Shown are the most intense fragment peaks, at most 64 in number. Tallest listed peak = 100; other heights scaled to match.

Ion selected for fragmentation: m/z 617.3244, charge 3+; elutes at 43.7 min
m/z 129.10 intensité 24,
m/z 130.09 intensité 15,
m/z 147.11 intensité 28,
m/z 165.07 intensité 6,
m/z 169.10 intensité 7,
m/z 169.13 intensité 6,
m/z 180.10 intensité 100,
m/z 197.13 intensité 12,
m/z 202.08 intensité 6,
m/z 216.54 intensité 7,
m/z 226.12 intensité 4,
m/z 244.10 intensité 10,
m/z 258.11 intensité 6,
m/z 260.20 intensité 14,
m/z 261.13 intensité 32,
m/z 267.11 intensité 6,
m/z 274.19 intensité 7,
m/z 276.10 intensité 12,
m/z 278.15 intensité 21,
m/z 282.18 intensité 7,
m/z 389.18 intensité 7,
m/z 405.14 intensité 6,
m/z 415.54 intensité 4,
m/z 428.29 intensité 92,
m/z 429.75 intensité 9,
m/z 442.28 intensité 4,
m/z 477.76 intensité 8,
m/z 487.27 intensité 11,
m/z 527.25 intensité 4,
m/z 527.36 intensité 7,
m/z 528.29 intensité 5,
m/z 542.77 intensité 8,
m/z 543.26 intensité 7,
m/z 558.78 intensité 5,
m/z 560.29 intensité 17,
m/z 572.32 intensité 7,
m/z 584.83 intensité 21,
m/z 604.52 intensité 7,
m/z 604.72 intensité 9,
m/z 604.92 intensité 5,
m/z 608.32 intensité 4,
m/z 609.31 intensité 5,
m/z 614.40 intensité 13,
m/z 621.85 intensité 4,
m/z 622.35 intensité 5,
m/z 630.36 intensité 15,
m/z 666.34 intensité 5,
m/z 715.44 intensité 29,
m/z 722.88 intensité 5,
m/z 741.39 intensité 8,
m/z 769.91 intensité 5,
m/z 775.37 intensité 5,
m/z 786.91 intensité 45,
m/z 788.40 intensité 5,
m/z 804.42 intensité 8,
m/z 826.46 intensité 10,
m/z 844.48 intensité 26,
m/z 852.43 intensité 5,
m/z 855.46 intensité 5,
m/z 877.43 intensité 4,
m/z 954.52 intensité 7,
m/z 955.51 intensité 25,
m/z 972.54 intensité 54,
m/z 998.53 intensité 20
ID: LIGRRFDDAVVQSDMK 90%
Modified residues: none; Chemical formula: C79H132N24O25S; Theoretical neutral mass: 1848.9516 Da; Precursor error: -0.1 ppm; Matched intensity: 27%; Cleavages seen: 6 of 15; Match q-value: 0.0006; Organism: Mus musculus; Measured neutral mass: 1848.951 Da
Peaks accounted for: 147.11 (y1 +K) | 278.15 (y2 +M) | 429.75 (b7(2+)) | 487.27 (b8(2+) +D) | 572.32 (b10(2+) +AV) | 621.85 (b11(2+) +V) | 786.91 (b14(2+) +QSD) | 852.43 (b15(2+) +M) | 129.10 (y1-H2O) | 130.09 (y1-NH3) | 261.13 (y2-NH3) | 788.40 (y7-H2O) | 775.37 (y13-NH3(2+)) | 955.51 (b8-H2O) | 622.35 (b11(2+) iso1)
Likely interfering peptide: IM[+15.9949]QETSVPALK (2+), giving 260.20 (y2) | 389.18 (b3) | 428.29 (y4) | 527.36 (y5) | 715.44 (y7) | 844.48 (y8) | 972.54 (y9)

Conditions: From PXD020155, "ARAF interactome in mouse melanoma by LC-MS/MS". The sample was prepared from Mus musculus. Conditions of this sample: strain: NRAS-mutated mouse melanoma cells; material: cultured melanoma cells; medium: HAM F-12 with 10% fetal bovine serum; extract: anti-ARAF immunoprecipitation, on-bead tryptic digest. The digest was prepared with trypsin. The instrument in this experiment was Q Exactive HF-X; ions were fragmented by HCD.